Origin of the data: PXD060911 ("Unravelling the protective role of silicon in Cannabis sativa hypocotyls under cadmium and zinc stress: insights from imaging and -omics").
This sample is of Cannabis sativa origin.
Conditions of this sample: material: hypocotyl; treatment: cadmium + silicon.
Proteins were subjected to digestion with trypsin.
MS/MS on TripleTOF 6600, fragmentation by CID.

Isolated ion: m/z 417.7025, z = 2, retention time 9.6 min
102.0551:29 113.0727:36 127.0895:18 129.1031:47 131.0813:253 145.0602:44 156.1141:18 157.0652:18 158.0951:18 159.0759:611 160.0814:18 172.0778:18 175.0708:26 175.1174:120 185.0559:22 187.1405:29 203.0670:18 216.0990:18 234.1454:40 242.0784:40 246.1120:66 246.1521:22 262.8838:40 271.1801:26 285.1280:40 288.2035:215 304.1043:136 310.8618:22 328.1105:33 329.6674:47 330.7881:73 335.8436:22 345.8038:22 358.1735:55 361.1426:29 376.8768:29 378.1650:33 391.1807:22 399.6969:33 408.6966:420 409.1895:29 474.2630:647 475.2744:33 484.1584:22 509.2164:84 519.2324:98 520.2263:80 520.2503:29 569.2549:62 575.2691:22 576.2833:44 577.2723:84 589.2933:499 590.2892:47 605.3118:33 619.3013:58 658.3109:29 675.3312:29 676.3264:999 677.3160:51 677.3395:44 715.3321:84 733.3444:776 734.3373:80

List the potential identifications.
TGSDGEIR (prob. 99%)

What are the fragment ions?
{"175.1174": "y1", "288.2035": "y2", "474.2630": "y4", "589.2933": "y5", "676.3264": "y6", "733.3444": "y7", "159.0759": "b2", "246.1120": "b3", "361.1426": "b4", "158.0951": "y1-NH3", "271.1801": "y2-NH3", "658.3109": "y6-H2O", "329.6674": "y6-H2O²⁺", "715.3321": "y7-H2O", "358.1735": "y7-H2O²⁺", "131.0813": "a2", "408.6966": "prec-H2O²⁺", "409.1895": "prec-NH3²⁺", "145.0602": "int. GS", "175.0708": "int. SD-CO", "185.0559": "int. SD-H2O", "203.0670": "int. SD", "102.0551": "immonium E", "160.0814": "b2 isotope"}

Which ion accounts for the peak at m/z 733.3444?
Ion: y7. m/z: 733.3444. Corresponds to the last 7 residues (GSDGEIR), charge 1+.